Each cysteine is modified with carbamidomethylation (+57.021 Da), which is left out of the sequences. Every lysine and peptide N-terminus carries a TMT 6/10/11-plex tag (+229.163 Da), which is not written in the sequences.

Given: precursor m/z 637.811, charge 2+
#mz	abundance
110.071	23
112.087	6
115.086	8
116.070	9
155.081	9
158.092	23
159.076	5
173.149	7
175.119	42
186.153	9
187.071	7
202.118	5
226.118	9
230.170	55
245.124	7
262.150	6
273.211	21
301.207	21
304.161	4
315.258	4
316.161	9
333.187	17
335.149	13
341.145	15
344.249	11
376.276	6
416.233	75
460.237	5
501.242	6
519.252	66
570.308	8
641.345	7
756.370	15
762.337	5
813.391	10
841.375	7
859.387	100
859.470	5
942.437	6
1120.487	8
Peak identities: 112.087 [imm R-NH3], 155.081 [int. PG], 158.092 [y1-NH3], 159.076 [int. AS], 175.119 [y1], 187.071 [int. AD], 226.118 [int. PGA], 230.170 [tag ion], 245.124 [y2-NH3], 262.150 [y2], 273.211 [a1], 301.207 [b1], 316.161 [y3-NH3], 333.187 [y3], 341.145 [int. DPGA], 416.233 [b2], 501.242 [y5-H2O], 519.252 [y5], 570.308 [b4], 641.345 [b5], 756.370 [b6], 762.337 [y8], 813.391 [b7], 841.375 [y9-H2O], 859.387 [y9], 942.437 [b8]
Proposed sequence: ADPGADGEASR
Certainty: 0.99
Other possibilities: none
Theoretical neutral mass: 1273.6101 Da; Share of listed intensity explained: 83%; Cleavages seen: 10 of 10; Order taken from the database: none

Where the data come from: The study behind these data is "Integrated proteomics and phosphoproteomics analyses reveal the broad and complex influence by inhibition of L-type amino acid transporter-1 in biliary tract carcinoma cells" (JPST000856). Sampled organism(s): Homo sapiens. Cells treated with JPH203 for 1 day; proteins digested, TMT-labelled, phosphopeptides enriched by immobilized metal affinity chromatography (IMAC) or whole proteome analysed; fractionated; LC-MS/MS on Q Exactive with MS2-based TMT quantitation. The sample: strain: KKU-055; material: biliary tract cancer cells; extract: whole proteome. Protease: trypsin. Spectra from Q Exactive.